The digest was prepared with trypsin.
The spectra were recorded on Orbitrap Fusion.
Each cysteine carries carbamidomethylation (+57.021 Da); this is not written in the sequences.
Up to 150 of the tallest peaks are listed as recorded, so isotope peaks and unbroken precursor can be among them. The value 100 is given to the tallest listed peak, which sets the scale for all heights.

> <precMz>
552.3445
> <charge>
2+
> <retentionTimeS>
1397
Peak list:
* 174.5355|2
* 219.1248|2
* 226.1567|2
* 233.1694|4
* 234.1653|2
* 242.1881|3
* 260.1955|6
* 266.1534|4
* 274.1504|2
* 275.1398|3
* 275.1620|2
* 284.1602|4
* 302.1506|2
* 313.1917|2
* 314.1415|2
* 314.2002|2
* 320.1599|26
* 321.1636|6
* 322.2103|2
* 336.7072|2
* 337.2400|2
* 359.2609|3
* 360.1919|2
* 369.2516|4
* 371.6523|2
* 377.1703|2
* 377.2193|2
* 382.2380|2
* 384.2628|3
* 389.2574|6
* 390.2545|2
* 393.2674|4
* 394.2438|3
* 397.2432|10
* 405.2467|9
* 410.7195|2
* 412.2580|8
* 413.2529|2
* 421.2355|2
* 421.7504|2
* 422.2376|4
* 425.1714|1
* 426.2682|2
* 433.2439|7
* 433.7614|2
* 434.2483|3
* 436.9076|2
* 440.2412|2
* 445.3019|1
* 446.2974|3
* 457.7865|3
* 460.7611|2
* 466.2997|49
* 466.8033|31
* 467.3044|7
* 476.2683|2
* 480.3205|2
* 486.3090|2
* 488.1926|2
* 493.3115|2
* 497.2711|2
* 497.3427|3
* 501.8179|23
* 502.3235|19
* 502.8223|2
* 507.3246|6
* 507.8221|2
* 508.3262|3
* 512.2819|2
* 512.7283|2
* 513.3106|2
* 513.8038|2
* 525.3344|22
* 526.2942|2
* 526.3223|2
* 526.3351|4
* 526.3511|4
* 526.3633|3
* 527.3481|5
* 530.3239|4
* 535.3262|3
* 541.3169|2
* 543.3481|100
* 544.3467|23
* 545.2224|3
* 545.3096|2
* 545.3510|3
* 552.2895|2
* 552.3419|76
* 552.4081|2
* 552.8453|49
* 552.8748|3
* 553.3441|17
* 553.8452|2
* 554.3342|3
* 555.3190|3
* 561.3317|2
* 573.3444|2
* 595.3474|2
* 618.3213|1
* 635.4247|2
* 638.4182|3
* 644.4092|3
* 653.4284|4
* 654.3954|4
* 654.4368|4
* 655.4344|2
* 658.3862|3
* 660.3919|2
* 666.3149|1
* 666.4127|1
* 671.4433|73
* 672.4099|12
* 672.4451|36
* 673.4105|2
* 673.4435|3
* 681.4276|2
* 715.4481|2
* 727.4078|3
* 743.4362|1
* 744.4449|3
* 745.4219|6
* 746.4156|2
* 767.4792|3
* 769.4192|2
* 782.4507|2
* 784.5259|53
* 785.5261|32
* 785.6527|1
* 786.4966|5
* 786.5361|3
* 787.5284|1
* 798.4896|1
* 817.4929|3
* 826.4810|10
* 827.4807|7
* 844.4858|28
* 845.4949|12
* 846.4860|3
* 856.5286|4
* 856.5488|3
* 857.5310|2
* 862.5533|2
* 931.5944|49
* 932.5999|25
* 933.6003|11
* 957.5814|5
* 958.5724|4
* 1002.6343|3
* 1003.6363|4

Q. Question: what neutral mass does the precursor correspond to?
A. The value is 1102.674 Da, the product of (m/z − 1.00728) and 2.

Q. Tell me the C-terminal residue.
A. The residue is lysine (K).

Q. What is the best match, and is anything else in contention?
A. TAFIKPSVIK, high, 99%

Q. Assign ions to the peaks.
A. 260.1955 y2 | 359.2609 y3 | 446.2974 y4 | 543.3481 y5 | 671.4433 y6 | 784.5259 y7 | 931.5944 y8 | 466.2997 y8^2 | 1002.6343 y9 | 501.8179 y9^2 | 320.1599 b3 | 433.2439 b4 | 561.3317 b5 | 658.3862 b6 | 745.4219 b7 | 844.4858 b8 | 957.5814 b9 | 525.3344 y5-18 | 526.3223 y5-17 | 653.4284 y6-18 | 457.7865 y8-17^2 | 493.3115 y9-17^2 | 302.1506 b3-18 | 727.4078 b7-18 | 826.4810 b8-18 | 405.2467 a4 | 552.3419 precursor^2 | 284.1602 PSV internal | 397.2432 PSVI internal | 426.2682 IKPS internal | 486.3090 FIKP internal | 321.1636 b3 isotope | 434.2483 b4 isotope | 466.8033 y8^2 isotope | 467.3044 y8^2 2nd isotope | 502.3235 y9^2 isotope | 502.8223 y9^2 2nd isotope | 526.3351 y5-18 isotope | 544.3467 y5 isotope | 545.3510 y5 2nd isotope | 552.8453 precursor^2 isotope | 553.3441 precursor^2 2nd isotope | 553.8452 precursor^2 3rd isotope | 672.4451 y6 isotope | 673.4435 y6 2nd isotope | 785.5261 y7 isotope | 786.5361 y7 2nd isotope | 827.4807 b8-18 isotope | 845.4949 b8 isotope | 932.5999 y8 isotope | 933.6003 y8 2nd isotope

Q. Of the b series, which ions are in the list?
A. b3, b4, b5, b6, b7, b8 and b9.

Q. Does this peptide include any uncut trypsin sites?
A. No, none.